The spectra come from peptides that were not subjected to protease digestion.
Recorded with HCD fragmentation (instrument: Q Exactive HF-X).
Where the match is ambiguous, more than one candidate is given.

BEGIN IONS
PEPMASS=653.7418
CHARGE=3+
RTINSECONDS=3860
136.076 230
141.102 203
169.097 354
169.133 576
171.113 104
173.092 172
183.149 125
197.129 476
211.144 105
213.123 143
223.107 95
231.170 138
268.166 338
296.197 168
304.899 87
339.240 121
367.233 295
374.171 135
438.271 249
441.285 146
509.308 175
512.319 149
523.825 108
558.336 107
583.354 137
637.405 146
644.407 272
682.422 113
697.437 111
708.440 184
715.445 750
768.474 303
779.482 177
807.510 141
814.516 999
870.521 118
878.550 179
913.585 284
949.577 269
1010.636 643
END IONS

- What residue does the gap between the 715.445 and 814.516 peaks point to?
  Difference 99.071, in line with valine (V) (residue mass 99.068).

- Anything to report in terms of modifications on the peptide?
  Modifications to report: none.

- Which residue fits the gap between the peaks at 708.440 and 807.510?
  They sit 99.070 apart, and that matches valine (V) (residue mass 99.068).

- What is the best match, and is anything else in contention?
  APVVAAKAVAAPVVAARSVLV
Assignment confidence: high, 99%

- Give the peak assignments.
  a2 at 141.10 | b2 at 169.10 | internal PV-CO at 169.13 | internal VA at 171.11 | internal PV at 197.13 | y2 at 231.17 | b3 at 268.17 | internal PVV at 296.20 | a4 at 339.24 | b4 at 367.23 | b5 at 438.27 | b6 at 509.31 | b12++ at 523.83 | b7 at 637.41 | y6 at 644.41 | y7-H2O at 697.44 | b8 at 708.44 | y7 at 715.45 | b9 at 807.51 | y8 at 814.52 | b10 at 878.55 | y9 at 913.59 | b11 at 949.58 | y10 at 1010.64

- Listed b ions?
  b2, b3, b4, b5, b6, b7, b8, b9, b10, b11 and b12.

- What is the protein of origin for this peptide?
  Larval cuticle protein A2B (HERILL_LOCUS6310, A0A7R8YT67), residues 205 to 225.

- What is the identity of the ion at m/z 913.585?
  m/z 913.585: y9, the last 9 residues (VVAARSVLV), charge 1+.

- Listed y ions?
  y2, y6, y7, y8, y9 and y10.